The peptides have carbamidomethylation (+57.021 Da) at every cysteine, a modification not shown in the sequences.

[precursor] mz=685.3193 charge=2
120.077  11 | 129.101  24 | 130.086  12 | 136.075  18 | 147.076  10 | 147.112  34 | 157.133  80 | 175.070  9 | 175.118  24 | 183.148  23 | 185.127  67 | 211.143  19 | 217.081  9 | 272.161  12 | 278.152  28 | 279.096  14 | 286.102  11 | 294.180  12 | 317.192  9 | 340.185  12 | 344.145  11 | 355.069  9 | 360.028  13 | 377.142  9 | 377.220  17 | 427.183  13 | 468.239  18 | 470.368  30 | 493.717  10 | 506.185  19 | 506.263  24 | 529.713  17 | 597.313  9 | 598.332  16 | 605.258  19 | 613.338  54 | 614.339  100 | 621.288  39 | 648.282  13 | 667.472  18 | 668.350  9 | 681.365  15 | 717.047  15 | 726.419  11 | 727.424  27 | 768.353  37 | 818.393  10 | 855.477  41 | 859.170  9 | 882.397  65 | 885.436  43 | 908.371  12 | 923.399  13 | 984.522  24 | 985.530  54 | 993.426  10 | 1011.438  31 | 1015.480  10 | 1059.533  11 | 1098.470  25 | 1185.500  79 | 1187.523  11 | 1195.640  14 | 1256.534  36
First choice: LASSENFDEVMK
Match confidence: 0.99
Modifications: none | Monoisotopic mass: 1368.6231 Da | Precursor mass error: +0.7 ppm | Cleavages seen: 11 of 11 | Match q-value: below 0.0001 | Source protein: Fatty acid-binding protein, muscle (g.29993, A0A1B6GJK3) | Residues: 14-25 | Neutral mass: 1368.624 Da | Order not fixed by the main ion series: none
Marked peaks: 129.10 y1-H2O, 130.09 y1-NH3, 147.11 y1, 157.13 a2, 185.13 b2, 272.16 b3, 278.15 y2, 344.15 internal DEV, 377.14 internal NFD, 377.22 y3, 506.19 internal ENFD, 506.26 y4, 621.29 y5, 768.35 y6, 882.40 y7, 1011.44 y8, 1098.47 y9, 1185.50 y10, 1256.53 y11

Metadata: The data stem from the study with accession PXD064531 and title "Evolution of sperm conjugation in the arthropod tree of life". Sample details: organism: Cuerna striata; material: spermatostyles (pooled from several males); extract: SDS-PAGE gel slice, in-gel tryptic digest; fraction: gel slice 2. Protease: trypsin. Instrument | Orbitrap Fusion Lumos.